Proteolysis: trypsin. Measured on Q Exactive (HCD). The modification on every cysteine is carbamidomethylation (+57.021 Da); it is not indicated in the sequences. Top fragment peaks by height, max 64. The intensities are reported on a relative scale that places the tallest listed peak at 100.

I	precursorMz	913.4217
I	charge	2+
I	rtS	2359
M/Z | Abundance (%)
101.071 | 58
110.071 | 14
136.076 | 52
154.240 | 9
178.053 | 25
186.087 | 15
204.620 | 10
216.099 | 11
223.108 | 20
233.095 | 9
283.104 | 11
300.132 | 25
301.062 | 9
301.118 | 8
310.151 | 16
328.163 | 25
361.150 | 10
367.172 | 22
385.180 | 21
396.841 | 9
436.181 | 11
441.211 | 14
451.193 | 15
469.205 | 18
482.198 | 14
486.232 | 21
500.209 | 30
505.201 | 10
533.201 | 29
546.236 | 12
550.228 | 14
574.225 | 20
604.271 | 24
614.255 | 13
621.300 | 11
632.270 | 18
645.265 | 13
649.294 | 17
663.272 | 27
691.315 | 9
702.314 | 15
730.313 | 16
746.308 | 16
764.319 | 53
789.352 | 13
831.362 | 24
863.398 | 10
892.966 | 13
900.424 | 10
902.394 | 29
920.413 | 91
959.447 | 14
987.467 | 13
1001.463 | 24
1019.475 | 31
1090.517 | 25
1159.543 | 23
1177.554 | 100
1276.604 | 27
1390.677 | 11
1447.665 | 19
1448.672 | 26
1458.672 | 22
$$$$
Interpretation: YSQGNVSAVGVTYDGHTA
Probability correct: 99%
Mods: none; Error: +0.5 ppm; Bond coverage: 13 of 17; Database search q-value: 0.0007; Measured neutral mass: 1824.829 Da; Cleavage: one end was not made by the enzyme
Fragment matches:
imm(Q) 101.07
imm(H) 110.07
imm(Y) 136.08
QG internal 186.09
SQ internal 216.10
a2 223.11
b2-H2O 233.10
QGN internal 300.13
y3-H2O 310.15
y3 328.16
b3-H2O 361.15
y4-H2O 367.17
y4 385.18
b4 436.18
y5-H2O 482.20
y5 500.21
b5-NH3 533.20
b5 550.23
a6 621.30
b6-NH3 632.27
y6-H2O 645.27
b6 649.29
y6 663.27
y7-H2O 746.31
y7 764.32
b8-H2O 789.35
y8 863.40
y9-H2O 902.39
y9 920.41
y10-H2O 1001.46
y10 1019.48
y11 1090.52
y12-H2O 1159.54
y12 1177.55
y13 1276.60
y14 1390.68
y15 1447.67
y15 M+1 1448.67